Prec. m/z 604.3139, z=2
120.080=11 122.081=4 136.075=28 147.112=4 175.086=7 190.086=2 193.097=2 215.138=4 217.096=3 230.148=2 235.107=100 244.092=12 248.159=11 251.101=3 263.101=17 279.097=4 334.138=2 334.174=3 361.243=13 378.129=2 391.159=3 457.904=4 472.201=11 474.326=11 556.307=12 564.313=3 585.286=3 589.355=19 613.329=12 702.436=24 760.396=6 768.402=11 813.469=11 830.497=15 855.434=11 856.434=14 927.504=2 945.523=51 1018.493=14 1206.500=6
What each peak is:
147.112	y1
248.159	y2
361.243	y3
474.326	y4
589.355	y5
702.436	y6
830.497	y7
945.523	y8
263.101	b2
378.129	b3
230.148	y2-H2O
813.469	y7-NH3
927.504	y8-H2O
235.107	a2
215.138	int LT
244.092	int DQ
391.159	int FDQ
472.201	int DQLD
120.080	Imm-F
Match: DFDQLDILTK (high)
Chemical formula: C54H86N12O19
Mass error: +0.0 ppm
Intensity explained: 68%
Cleavages seen: 8 of 9
Order not shown by the fragments: D1-F2

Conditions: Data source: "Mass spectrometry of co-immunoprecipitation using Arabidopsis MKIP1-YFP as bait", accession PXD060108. The sample derives from Arabidopsis thaliana. Sample details: strain: Col-0; extract: anti-YFP co-immunoprecipitate. Peptides were generated by digestion with trypsin. Recorded on Q Exactive. These are deconvoluted peaks, so an ion of higher charge, the precursor included, can appear at its 1+ m/z.